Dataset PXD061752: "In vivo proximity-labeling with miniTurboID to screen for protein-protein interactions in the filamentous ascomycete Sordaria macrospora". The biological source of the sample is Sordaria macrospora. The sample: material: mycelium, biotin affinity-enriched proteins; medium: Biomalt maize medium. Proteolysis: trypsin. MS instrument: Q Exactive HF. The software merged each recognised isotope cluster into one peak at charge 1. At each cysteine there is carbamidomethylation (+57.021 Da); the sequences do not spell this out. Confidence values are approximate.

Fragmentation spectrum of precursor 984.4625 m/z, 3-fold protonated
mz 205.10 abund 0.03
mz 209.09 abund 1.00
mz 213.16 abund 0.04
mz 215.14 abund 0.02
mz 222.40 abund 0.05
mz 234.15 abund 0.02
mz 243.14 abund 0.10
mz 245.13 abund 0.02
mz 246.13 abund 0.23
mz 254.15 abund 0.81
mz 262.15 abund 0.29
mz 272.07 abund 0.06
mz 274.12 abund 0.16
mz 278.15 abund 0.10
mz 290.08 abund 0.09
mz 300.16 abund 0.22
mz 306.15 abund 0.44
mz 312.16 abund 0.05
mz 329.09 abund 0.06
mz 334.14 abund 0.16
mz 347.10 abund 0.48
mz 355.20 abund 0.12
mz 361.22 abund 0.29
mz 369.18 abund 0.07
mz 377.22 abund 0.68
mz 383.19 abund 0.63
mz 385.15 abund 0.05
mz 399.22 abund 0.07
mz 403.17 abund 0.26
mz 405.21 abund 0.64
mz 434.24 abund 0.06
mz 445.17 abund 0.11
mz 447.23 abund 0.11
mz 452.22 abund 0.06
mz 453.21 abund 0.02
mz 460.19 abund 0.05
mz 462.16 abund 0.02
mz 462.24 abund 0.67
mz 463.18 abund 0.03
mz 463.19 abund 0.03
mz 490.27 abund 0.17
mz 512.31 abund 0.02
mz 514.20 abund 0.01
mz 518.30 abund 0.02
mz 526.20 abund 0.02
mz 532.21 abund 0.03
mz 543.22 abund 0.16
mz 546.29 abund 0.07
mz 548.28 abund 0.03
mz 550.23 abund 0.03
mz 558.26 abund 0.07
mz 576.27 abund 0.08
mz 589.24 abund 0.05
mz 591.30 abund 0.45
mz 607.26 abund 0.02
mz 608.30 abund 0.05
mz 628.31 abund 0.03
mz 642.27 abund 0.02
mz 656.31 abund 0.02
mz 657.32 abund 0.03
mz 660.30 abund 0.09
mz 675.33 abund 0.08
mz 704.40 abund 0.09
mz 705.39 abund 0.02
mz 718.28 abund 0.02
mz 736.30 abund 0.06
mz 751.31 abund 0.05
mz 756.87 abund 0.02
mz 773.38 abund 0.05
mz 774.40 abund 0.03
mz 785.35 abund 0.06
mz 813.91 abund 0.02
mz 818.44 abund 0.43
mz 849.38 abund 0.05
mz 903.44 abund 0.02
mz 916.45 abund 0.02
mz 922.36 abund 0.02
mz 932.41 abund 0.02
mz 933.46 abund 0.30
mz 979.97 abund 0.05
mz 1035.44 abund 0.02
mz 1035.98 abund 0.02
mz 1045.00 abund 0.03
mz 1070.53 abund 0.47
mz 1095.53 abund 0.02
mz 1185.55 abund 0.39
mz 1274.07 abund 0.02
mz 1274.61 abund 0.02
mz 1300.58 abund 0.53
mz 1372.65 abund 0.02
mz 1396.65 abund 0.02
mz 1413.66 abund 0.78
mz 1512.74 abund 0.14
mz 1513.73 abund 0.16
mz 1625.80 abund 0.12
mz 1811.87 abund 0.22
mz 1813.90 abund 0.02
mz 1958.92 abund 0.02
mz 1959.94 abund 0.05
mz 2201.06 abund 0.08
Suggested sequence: [Gln->pyro-Glu]-QPPVGECIEFGELVLDDHDNLTEVSR
Estimated probability: 99%
Molecular formula: C127H195N33O46S; Monoisotopic mass: 2950.3655 Da; Bonds covered: 19 of 25; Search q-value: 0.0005; Protein match: Biotin carboxylase (SMACR_09567, A0A8S8ZG96); Location: 1558-1583
Annotated peaks: {"internal-FG": 205.10, "b2": 209.09, "internal-LV": 213.16, "internal-LT": 215.14, "internal-IE": 243.14, "y2-NH3": 245.13, "internal-CI-CO": 246.13, "internal-PVG": 254.15, "y2": 262.15, "internal-EC-H2O": 272.07, "internal-CI": 274.12, "a3": 278.15, "internal-EC": 290.08, "internal-GEL": 300.16, "b3": 306.15, "internal-GEC-H2O": 329.09, "internal-EFG": 334.14, "internal-GEC": 347.10, "y3": 361.22, "a4": 377.22, "internal-PVGE": 383.19, "internal-ECI-H2O": 385.15, "internal-GELV": 399.22, "internal-ECI": 403.17, "b4": 405.21, "a5": 434.24, "internal-IEFG": 447.23, "internal-GECI": 460.19, "b5": 462.24, "y4": 490.27, "internal-ECIE": 532.21, "internal-PVGEC": 543.22, "internal-CIEF": 550.23, "y11-NH3 2+": 642.27, "internal-PVGECI": 656.31, "y6": 704.40, "b7": 751.31, "y13 2+": 756.87, "y7": 818.44, "y8-NH3": 916.45, "y8": 933.46, "y17 2+": 979.97, "y18-NH3 2+": 1035.98, "y9": 1070.53, "y10": 1185.55, "y22 2+": 1274.07, "y11": 1300.58, "y12-NH3": 1396.65, "y12": 1413.66, "y13": 1512.74, "y13 iso1": 1513.73, "y14": 1625.80, "y16": 1811.87, "y17": 1958.92, "y19": 2201.06}